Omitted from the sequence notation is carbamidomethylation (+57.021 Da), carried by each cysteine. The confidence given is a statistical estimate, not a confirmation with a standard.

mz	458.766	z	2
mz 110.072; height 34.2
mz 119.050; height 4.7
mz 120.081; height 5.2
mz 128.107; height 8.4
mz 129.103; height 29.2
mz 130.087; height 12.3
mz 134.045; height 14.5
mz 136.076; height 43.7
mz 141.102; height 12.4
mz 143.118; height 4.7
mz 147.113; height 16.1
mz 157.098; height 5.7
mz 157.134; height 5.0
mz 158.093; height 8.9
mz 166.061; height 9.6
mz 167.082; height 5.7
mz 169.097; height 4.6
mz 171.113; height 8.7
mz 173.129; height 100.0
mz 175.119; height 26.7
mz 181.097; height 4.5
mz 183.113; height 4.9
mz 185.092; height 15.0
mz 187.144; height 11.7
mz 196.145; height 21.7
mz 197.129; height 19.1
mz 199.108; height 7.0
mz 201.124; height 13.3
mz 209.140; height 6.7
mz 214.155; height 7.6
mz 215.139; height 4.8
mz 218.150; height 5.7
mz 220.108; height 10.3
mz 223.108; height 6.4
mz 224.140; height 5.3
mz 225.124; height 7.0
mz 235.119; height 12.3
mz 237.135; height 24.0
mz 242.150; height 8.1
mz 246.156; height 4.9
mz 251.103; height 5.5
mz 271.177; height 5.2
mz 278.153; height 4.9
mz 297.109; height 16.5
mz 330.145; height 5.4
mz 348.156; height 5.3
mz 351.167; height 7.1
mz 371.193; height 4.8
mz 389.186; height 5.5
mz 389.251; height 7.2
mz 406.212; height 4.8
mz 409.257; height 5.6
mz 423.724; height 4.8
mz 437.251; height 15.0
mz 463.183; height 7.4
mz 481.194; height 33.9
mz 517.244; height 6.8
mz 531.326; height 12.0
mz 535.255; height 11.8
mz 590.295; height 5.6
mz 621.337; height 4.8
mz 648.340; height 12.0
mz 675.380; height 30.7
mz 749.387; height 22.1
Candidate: QLGSAALTR
Est. probability: 0.90
Modified residues: none; Bonds covered: 4 of 8; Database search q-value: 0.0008; Precursor neutral mass: 915.517 Da
Peak identities: 158.09 = y_1-NH3; 175.12 = y_1; 214.16 = a_2; 224.14 = b_2-H2O; 225.12 = b_2-NH3; 242.15 = b_2; 271.18 = a_3; 389.25 = y_3; 531.33 = y_5; 675.38 = y_7

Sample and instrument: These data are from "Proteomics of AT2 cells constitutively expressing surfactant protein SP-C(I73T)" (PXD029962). Source species: Mus musculus. AT2 cells isolated, proteins extracted by MPLEx, reduced, alkylated, trypsin digested, C18 desalted; nanoLC (70 cm C18) on Q Exactive HF-X, data-dependent HCD, label-free. The peptides result from digestion with trypsin. Tandem mass spectra were obtained by HCD.